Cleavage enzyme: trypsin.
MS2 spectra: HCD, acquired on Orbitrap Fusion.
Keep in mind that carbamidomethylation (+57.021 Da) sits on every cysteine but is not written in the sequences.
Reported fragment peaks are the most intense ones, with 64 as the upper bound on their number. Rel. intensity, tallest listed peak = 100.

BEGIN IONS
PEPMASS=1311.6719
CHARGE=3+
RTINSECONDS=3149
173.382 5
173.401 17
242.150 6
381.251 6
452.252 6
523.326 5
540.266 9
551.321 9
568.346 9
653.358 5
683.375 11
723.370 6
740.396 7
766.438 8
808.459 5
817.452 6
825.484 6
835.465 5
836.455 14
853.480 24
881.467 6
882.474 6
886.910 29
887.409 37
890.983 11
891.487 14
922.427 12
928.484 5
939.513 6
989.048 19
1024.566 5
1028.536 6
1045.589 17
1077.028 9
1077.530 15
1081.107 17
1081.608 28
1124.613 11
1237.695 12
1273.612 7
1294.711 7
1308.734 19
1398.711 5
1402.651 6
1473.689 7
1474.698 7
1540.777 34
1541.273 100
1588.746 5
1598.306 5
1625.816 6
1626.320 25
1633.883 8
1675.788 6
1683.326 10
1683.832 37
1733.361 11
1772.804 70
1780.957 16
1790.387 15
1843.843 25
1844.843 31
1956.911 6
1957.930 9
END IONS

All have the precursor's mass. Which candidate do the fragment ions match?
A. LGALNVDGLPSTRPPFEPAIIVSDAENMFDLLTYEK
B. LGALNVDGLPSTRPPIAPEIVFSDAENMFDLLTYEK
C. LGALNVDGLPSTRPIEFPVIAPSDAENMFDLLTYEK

Final answer: C, LGALNVDGLPSTRPIEFPVIAPSDAENMFDLLTYEK. b and y ions matched: 18 for A, 18 for B and 32 for C.

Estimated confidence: almost certain, 99%
Interpreted peaks:
  540.266 y4
  653.358 y5
  766.438 y6
  881.467 y7
  1028.536 y8
  1273.612 y10
  1402.651 y11
  1473.689 y12
  1588.746 y13
  1772.804 y15
  886.910 y15++
  1843.843 y16
  922.427 y16++
  1956.911 y17
  1077.028 y19++
  1540.777 y27++
  1625.816 y29++
  1683.326 y30++
  242.150 b3
  568.346 b6
  683.375 b7
  740.396 b8
  853.480 b9
  1294.711 b13
  1633.883 b16
  817.452 b16++
  1780.957 b17
  890.983 b17++
  939.513 b18++
  989.048 b19++
  1045.589 b20++
  1081.107 b21++
  452.252 b5-NH3
  551.321 b6-NH3
  723.370 b8-NH3
  835.465 b9-H2O
  836.455 b9-NH3
  882.474 b17-NH3++
  825.484 a9
  381.251 int PVIA
  887.409 y15++ isotope
  891.487 b17++ isotope
  1077.530 y19++ isotope
  1081.608 b21++ isotope
  1474.698 y12 isotope
  1541.273 y27++ isotope
  1683.832 y30++ isotope
  1844.843 y16 isotope
  1957.930 y17 isotope